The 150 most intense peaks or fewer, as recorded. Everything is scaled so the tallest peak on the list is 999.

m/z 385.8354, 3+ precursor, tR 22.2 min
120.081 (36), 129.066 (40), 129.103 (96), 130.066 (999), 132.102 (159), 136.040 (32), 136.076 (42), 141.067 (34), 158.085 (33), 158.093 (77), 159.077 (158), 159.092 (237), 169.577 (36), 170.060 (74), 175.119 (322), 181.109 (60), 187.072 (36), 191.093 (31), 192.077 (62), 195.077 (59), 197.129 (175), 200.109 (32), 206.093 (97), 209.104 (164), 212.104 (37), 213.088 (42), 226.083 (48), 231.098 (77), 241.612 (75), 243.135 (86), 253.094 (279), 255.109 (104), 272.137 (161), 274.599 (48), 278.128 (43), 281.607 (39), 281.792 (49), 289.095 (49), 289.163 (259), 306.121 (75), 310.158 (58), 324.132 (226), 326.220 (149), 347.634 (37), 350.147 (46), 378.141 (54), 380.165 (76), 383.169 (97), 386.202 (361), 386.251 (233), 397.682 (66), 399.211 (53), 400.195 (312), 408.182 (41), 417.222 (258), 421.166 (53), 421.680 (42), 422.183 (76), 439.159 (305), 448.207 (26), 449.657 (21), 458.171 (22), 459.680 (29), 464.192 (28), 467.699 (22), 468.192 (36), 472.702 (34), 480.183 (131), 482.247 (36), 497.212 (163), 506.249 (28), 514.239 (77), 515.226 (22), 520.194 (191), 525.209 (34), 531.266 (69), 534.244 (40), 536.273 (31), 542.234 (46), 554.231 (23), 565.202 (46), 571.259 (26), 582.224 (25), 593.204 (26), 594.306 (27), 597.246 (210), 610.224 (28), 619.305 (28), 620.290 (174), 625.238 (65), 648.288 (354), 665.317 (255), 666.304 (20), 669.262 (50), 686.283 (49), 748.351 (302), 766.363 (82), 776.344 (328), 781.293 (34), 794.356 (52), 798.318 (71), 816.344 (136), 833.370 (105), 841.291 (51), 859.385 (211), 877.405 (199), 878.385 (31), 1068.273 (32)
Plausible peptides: {"DAHDWNQNR": "almost certain, 99%"}
Elemental formula: C47H66N18O17
Calculated mass: 1154.4853 Da
Share of listed intensity explained: 27%
Measured neutral mass: 1154.484 Da
Order not fixed by the main ion series: D1-A2
Peaks accounted for:
| m/z | ion |
|---|---|
| 175.119 | y1 |
| 289.163 | y2 |
| 417.222 | y3 |
| 531.266 | y4 |
| 278.128 | y6^3 |
| 187.072 | b2 |
| 324.132 | b3 |
| 439.159 | b4 |
| 625.238 | b5 |
| 158.093 | y1-NH3 |
| 272.137 | y2-NH3 |
| 399.211 | y3-H2O |
| 400.195 | y3-NH3 |
| 514.239 | y4-NH3 |
| 306.121 | b3-H2O |
| 159.077 | a2 |
| 597.246 | a5 |
| 380.165 | parent-NH3^3 |
| 159.092 | imm. W |

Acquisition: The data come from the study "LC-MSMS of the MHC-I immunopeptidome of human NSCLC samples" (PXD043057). Sample: Homo sapiens. Sample conditions: material: lung tumor tissue; clinical group: non-small cell lung carcinoma; extract: MHC class I immunoprecipitation (W6/32), eluted peptides. There was no protease digestion in this experiment. The peptides were measured on orbitrap.